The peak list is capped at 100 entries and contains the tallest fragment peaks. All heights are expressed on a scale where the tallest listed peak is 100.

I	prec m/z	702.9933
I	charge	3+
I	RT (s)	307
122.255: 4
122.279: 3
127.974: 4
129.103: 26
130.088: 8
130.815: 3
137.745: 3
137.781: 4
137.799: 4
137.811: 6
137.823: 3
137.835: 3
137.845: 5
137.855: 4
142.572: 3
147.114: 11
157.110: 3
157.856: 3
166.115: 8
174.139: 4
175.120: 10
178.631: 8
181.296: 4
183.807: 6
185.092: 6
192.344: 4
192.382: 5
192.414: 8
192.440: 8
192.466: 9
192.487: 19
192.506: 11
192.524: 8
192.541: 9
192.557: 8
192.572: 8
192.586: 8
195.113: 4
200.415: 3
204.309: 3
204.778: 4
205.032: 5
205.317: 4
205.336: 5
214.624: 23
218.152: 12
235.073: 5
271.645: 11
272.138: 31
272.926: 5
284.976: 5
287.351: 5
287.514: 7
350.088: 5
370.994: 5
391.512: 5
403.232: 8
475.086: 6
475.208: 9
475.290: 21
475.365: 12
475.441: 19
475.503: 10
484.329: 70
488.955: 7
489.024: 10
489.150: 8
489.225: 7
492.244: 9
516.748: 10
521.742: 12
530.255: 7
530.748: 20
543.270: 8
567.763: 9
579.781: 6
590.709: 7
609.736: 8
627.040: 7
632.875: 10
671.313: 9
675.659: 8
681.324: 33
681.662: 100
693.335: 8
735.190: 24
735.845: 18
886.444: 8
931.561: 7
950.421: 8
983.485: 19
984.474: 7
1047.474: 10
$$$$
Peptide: RRN[Deamidated]DGQASSSPPSESM[Oxidation]GQAK
How sure: 95%
Also possible: none
Precursor mass error: +8.8 ppm
Matched intensity: 35%
Cleavages seen: 11 of 19
Species: Homo sapiens
Interpreted peaks: 129.10 is y1-H2O | 130.09 is y1-NH3 | 147.11 is y1 | 157.11 is b2++ | 214.62 is b3++ | 218.15 is y2 | 272.14 is b4++ | 403.23 is y4 | 521.74 is b10-H2O++ | 530.75 is b10++ | 543.27 is b4 | 567.76 is y11++ | 671.31 is b13++ | 681.66 is prec-CH4SO+++ | 735.85 is b14++ | 950.42 is y9 | 983.49 is y10-CH4SO | 1047.47 is y10

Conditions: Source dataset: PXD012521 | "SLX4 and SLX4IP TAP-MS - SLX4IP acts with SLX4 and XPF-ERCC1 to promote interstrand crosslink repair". The sample was obtained from Homo sapiens. Experimental condition: strain: HEK293T; material: cells; genotype: stable expression of C-terminal SFB-tagged SLX4IP; treatment: mitomycin C; dose: 100 ng/ml; time: 24 h; extract: tandem affinity purification (streptavidin and S-protein beads). The peptides result from digestion with trypsin. Fragmentation: HCD; instrument: Q Exactive.